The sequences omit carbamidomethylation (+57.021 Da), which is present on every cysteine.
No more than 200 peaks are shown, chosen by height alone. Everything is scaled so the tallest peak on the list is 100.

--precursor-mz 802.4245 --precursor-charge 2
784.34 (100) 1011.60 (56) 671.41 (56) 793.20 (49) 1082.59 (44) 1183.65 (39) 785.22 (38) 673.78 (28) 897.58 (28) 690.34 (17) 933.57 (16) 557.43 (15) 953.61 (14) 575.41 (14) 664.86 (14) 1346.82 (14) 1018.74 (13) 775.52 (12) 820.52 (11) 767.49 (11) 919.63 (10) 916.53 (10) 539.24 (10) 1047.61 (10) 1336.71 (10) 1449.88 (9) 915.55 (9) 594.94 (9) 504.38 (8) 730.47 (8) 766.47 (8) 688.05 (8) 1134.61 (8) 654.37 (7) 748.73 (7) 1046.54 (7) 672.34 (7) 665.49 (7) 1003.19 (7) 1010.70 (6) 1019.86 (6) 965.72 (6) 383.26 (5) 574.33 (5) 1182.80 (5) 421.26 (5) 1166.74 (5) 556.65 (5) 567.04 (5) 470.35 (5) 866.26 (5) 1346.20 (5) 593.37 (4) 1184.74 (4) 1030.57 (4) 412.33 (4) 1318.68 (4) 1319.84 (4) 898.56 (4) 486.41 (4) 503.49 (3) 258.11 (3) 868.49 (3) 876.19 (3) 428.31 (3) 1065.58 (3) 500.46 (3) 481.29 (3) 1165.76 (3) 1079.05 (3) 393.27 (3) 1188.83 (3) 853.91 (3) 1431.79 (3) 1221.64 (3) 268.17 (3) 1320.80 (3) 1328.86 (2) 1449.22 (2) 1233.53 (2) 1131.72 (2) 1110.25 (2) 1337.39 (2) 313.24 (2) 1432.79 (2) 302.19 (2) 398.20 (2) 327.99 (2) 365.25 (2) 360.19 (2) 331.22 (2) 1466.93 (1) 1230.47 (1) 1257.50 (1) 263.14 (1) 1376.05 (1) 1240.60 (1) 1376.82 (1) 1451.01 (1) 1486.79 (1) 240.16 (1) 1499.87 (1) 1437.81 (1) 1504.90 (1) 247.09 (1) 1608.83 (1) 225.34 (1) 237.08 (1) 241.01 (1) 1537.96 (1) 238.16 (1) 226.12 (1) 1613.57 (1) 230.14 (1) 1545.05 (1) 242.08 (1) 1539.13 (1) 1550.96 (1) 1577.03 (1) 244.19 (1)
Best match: SGIYTANLINSSDIK[Label:13C(6)15N(2)]
ID confidence: 99%
Mods: a heavy SILAC label on K15 | Error: -0.0 ppm | Share of listed intensity explained: 74% | Cleavages seen: 13 of 14 | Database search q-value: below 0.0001 | From protein: 65 kDa membrane protein (NWMN_1872, A6QIG2) | Residues the ladder does not order: S1-G2
Matched peaks:
m/z 258.11: b3
m/z 268.17: y2
m/z 383.26: y3
m/z 393.27: a4
m/z 421.26: b4
m/z 470.35: y4
m/z 504.38: b5-H2O
m/z 557.43: y5
m/z 575.41: b6-H2O
m/z 593.37: b6
m/z 654.37: y6-NH3
m/z 671.41: y6
m/z 672.34: y6 M+1
m/z 673.78: y12^2
m/z 690.34: b7-NH3
m/z 730.47: y13^2
m/z 766.47: y7-H2O
m/z 767.49: y7-NH3
m/z 784.34: y7
m/z 785.22: y7 M+1
m/z 793.20: p-H2O^2
m/z 820.52: b8
m/z 897.58: y8
m/z 898.56: y8 M+1
m/z 915.55: b9-H2O
m/z 916.53: b9-NH3
m/z 933.57: b9
m/z 1011.60: y9
m/z 1030.57: b10-NH3
m/z 1047.61: b10
m/z 1065.58: y10-NH3
m/z 1082.59: y10
m/z 1134.61: b11
m/z 1165.76: y11-H2O
m/z 1166.74: y11-NH3
m/z 1183.65: y11
m/z 1184.74: y11 M+1
m/z 1221.64: b12
m/z 1318.68: b13-H2O
m/z 1319.84: b13-H2O M+1
m/z 1336.71: b13
m/z 1346.82: y12
m/z 1431.79: b14-H2O
m/z 1449.88: b14
m/z 1451.01: b14 M+1

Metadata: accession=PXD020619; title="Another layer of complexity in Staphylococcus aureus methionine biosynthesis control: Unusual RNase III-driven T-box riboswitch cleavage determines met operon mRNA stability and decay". Sampled organism(s): Staphylococcus aureus subsp. aureus str. Newman. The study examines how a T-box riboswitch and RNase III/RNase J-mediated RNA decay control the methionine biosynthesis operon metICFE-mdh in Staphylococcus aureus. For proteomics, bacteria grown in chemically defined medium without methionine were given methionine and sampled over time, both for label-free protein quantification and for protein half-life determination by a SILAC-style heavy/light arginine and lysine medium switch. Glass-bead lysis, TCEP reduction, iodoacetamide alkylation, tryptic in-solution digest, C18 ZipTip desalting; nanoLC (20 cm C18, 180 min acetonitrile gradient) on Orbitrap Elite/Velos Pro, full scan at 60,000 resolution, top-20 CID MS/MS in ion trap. Sample conditions: strain: Newman; material: cells; medium: chemically defined medium without methionine; treatment: methionine addition after methionine deprivation; dose: 10 mM methionine. The enzyme used for digestion was trypsin. Fragment tolerance: 0.5 m/z.